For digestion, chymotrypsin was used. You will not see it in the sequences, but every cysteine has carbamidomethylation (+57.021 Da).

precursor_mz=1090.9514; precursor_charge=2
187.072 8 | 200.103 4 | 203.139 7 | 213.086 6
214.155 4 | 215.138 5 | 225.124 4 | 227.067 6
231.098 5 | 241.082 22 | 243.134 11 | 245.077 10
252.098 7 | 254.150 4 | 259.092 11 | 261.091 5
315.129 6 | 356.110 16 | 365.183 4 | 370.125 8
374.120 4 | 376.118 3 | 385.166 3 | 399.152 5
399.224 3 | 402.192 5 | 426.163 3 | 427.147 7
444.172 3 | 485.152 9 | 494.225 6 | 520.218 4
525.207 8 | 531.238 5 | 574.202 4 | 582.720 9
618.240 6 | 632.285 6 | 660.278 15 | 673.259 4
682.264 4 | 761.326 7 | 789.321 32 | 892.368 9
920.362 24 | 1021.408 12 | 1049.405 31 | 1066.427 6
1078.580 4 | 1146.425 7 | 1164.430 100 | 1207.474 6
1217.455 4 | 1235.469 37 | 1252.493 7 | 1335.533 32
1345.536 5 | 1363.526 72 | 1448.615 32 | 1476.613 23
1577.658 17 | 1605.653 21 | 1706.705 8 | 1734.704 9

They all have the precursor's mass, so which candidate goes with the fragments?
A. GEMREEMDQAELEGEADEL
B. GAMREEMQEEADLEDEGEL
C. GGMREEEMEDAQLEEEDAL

Candidate C, GGMREEEMEDAQLEEEDAL.

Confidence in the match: high, 99%
Fragment annotation:
1164.430  b(10)
1363.526  b(12)
1235.469  b(11)
1335.533  a(12)
1448.615  a(13)
789.321  b(7)
1049.405  b(9)
920.362  b(8)
1476.613  b(13)
241.082  EE-H2O internal
1605.653  b(14)
1577.658  a(14)
356.110  EED-H2O internal
660.278  b(6)
1021.408  a(9)
259.092  EE internal
243.134  LE internal
245.077  ED internal
1734.704  b(15)
582.720  b(10)++
892.368  a(8)
187.072  DA internal
1706.705  a(15)
525.207  b(9)++
1146.425  b(10)-H2O
203.139  y(2)
761.326  a(7)
1207.474  a(11)
632.285  a(6)
315.129  DAQ internal
618.240  b(11)++
227.067  ED-H2O internal
215.138  LE-CO internal
531.238  b(5)
402.192  b(4)
261.091  EM internal
231.098  EE-CO internal
200.103  AQ internal
682.264  b(12)++
225.124  LE-H2O internal
1217.455  b(11)-H2O
673.259  b(12)-H2O++
374.120  EED internal
574.202  b(10)-NH3++
385.166  b(4)-NH3
376.118  MED internal
444.172  EDAQ internal